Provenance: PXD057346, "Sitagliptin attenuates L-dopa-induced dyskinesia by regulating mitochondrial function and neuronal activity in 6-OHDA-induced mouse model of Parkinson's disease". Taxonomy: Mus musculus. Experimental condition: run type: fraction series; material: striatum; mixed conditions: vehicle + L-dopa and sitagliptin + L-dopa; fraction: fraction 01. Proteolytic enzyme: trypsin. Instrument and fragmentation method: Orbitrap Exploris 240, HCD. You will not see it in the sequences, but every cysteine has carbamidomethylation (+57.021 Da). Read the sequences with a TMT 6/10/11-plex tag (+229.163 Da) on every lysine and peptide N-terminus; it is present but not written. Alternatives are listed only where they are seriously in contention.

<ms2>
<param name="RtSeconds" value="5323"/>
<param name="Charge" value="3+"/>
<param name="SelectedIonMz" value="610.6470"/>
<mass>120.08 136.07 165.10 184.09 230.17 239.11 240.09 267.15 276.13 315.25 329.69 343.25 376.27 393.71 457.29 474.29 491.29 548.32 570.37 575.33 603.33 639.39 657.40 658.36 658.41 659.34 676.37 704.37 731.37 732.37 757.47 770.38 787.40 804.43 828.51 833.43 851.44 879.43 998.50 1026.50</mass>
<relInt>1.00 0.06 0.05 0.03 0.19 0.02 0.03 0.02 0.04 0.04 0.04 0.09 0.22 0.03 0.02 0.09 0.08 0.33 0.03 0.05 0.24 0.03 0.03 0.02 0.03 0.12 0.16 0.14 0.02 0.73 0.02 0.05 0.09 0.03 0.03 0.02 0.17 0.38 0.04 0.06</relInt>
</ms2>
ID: IMEEFFQQGDK (confident, 99%)
Chemical formula: C77[13C]8H130N16[15N]2O24S
Theoretical neutral mass: 1828.9435 Da
Explained intensity: 90%
Cleavages seen: 10 of 10
Source protein: Phosphodiesterase (Pde4b, B1AWC9)
Position in protein: 582-592
Protein's organism: Mus musculus
Ions assigned:
120.08 immonium F
732.37 b4
879.43 b5
548.32 y3
603.33 b3
376.27 y1
230.17 cleaved tag
851.44 a5
676.37 y4
704.37 a4
659.34 y4-NH3
474.29 b2
787.40 y5-NH3
343.25 b1
491.29 y2
1026.50 b6
575.33 a3
329.69 y4-H2O(2+)
276.13 int FQ
315.25 a1
998.50 a6
804.43 y5
393.71 y5-H2O(2+)
658.36 y4-H2O